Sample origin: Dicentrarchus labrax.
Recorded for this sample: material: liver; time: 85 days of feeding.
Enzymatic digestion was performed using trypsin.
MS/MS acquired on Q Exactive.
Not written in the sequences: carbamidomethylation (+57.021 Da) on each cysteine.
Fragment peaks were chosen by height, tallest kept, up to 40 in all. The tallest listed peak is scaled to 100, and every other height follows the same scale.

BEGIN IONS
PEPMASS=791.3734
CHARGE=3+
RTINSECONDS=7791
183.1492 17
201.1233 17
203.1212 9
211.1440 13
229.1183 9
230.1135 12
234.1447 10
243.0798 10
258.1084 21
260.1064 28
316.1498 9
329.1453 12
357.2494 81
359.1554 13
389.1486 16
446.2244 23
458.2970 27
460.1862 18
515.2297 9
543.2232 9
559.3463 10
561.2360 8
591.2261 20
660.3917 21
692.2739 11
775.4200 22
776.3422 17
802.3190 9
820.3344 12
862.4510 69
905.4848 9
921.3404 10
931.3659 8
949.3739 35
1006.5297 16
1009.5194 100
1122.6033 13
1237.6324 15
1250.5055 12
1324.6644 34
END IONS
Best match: MQEAMTQEVSDIFSDTTTPIK
Match probability: 0.99
Modified residues: none
Chemical formula: C100H162N24O38S2
Calculated mass: 2371.0923 Da
Explained intensity: 85%
Precursor neutral mass: 2371.098 Da
Stretches of unproven order: M1-Q2, P19-K21
Fragment annotation: 357.2494 y3; 458.2970 y4; 559.3463 y5; 660.3917 y6; 775.4200 y7; 862.4510 y8; 1009.5194 y9; 1122.6033 y10; 1237.6324 y11; 1324.6644 y12; 260.1064 b2; 389.1486 b3; 460.1862 b4; 591.2261 b5; 692.2739 b6; 820.3344 b7; 949.3739 b8; 1250.5055 b11; 243.0798 b2-NH3; 802.3190 b7-H2O; 931.3659 b8-H2O; 183.1492 int. PI-CO; 201.1233 int. EV-CO; 211.1440 int. PI; 229.1183 int. EV; 230.1135 int. TQ; 258.1084 int. QE; 316.1498 int. EVS; 329.1453 int. QEA; 359.1554 int. TQE